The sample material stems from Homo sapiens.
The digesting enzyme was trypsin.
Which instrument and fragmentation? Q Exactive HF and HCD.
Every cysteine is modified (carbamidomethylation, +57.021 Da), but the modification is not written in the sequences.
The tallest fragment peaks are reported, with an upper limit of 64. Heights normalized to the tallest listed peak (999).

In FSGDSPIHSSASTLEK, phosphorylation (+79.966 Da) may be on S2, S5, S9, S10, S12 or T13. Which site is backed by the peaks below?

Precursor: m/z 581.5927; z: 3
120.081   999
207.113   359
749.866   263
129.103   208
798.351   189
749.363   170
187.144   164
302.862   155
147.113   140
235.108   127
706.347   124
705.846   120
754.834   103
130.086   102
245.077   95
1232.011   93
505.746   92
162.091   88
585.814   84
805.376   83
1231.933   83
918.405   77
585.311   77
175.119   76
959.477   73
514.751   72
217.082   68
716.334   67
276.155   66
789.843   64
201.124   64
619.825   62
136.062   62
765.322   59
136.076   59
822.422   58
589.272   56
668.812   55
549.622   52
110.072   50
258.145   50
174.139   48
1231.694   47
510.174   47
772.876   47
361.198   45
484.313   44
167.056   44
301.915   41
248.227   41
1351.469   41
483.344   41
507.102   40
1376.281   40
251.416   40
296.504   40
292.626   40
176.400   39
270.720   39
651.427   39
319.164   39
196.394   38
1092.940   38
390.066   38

It is S5, and not S2, that fits b2 at 235.108, y12^2 at 668.812 and y14^2 at 754.834. Fits S5, not S9: y11^2 at 585.311, y8 at 822.422 and y9 at 959.477. Judged by y11^2 at 585.311, y8 at 822.422 and y9 at 959.477, the fit is to S5 and not to S10. The modification is located at S5, i.e. FSGDS(ph)PIHSSASTLEK.

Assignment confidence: 99%
Ions assigned: 110.072 (immonium H), 120.081 (immonium F), 129.103 (y1-H2O), 130.086 (y1-NH3), 147.113 (y1), 207.113 (a2), 235.108 (b2), 258.145 (y2-H2O), 276.155 (y2), 585.311 (y11^2), 585.814 (y11^2 13C), 619.825 (y12-H3PO4^2), 668.812 (y12^2), 705.846 (y14-H3PO4^2), 706.347 (y14-H3PO4^2 13C), 749.363 (y15-H3PO4^2), 749.866 (y15-H3PO4^2 13C), 754.834 (y14^2), 789.843 (y15-NH3^2), 798.351 (y15^2), 822.422 (y8), 959.477 (y9)